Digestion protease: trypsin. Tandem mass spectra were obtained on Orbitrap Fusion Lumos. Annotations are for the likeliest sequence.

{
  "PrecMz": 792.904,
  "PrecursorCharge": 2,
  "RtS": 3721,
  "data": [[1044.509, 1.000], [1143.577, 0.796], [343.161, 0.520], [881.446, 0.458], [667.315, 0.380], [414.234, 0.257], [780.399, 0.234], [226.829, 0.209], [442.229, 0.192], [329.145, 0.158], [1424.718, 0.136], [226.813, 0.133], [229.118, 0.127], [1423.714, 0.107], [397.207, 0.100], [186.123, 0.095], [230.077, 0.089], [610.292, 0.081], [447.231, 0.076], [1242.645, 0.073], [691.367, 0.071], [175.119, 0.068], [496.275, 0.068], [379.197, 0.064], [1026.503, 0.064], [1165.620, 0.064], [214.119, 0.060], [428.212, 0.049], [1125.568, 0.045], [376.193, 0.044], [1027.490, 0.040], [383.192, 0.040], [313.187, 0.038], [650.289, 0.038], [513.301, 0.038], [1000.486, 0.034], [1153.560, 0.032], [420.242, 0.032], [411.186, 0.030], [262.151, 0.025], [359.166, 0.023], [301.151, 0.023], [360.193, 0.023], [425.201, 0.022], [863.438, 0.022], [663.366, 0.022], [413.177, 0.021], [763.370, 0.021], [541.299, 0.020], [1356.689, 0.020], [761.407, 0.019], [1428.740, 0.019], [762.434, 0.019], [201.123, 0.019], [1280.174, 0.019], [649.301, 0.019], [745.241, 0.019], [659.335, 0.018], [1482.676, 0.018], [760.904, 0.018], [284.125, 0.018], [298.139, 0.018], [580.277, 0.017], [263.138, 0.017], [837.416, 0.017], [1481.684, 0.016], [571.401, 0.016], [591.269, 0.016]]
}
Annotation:
ion	m/z
y1	175.12
internal NV-CO	186.12
a2	201.12
internal NV	214.12
b2	229.12
internal DN	230.08
y2	262.15
internal VY	263.14
internal NVV	313.19
internal DNV	329.15
b3	343.16
y3-NH3	359.17
y3	376.19
a4	414.23
b4-NH3	425.20
internal DNVV	428.21
b4	442.23
y4	447.23
a5	513.30
b5	541.30
y5	610.29
y6-H2O	649.30
y6-NH3	650.29
y6	667.32
y7-NH3	763.37
y7	780.40
y8-H2O	863.44
y8	881.45
y9-H2O	1026.50
y9-NH3	1027.49
y9	1044.51
y10-H2O	1125.57
y10	1143.58
y11	1242.65
y12	1356.69
Interpretation: LDNVVYTLGYANSR (confidence 99%)
Molecular formula: C70H109N19O23
Monoisotopic mass: 1583.7944 Da
Matched intensity: 78%
Cleavages seen: 12 of 13
Protein match: Small ribosomal subunit protein uS4A (rpsD1, Q6MJ35)
Organism: Bdellovibrio bacteriovorus
Observed mass: 1583.793 Da
Residues the ladder does not order: L1-D2